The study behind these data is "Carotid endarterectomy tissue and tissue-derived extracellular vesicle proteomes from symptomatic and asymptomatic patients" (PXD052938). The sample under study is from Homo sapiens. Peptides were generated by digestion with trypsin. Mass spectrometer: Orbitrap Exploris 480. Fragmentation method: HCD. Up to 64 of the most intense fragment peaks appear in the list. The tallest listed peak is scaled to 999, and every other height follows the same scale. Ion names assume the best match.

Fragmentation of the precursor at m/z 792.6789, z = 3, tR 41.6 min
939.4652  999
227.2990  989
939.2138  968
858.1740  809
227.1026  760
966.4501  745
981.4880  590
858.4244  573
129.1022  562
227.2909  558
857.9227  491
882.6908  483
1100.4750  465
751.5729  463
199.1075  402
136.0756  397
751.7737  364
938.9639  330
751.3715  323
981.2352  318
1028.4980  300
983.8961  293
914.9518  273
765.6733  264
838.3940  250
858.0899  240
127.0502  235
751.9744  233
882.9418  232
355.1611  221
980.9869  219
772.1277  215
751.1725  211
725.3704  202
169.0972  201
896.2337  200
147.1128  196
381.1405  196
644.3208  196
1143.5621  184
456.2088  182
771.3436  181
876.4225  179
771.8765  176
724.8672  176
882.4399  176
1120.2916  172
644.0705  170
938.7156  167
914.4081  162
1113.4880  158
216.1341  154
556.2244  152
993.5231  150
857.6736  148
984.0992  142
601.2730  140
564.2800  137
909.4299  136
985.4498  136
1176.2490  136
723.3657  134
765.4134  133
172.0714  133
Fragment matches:
147.1128	y1 +K
723.3657	y6
838.3940	y7 +D
909.4299	y8 +A
966.4501	y9 +G
1113.4880	y10 +M[+15.9949]
601.2730	b4
914.4081	b7 +QGQ
985.4498	b8 +A
1100.4750	b9 +D
129.1022	y1-H2O
771.3436	precursor-CH4SO+++
136.0756	imm(Y)
Assignment: ERWEQGQADYM[+15.9949]GADSFDNIK, 0.90
Modified residues: oxidation on M11; Elemental formula: C101H146N28O37S; Theoretical neutral mass: 2375.0124 Da; Share of listed intensity explained: 18%; Bonds covered: 10 of 19; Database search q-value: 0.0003; Organism: Homo sapiens; Observed mass: 2375.015 Da; Order not fixed by the main ion series: E1-E4, Q5-Q7, S15-I19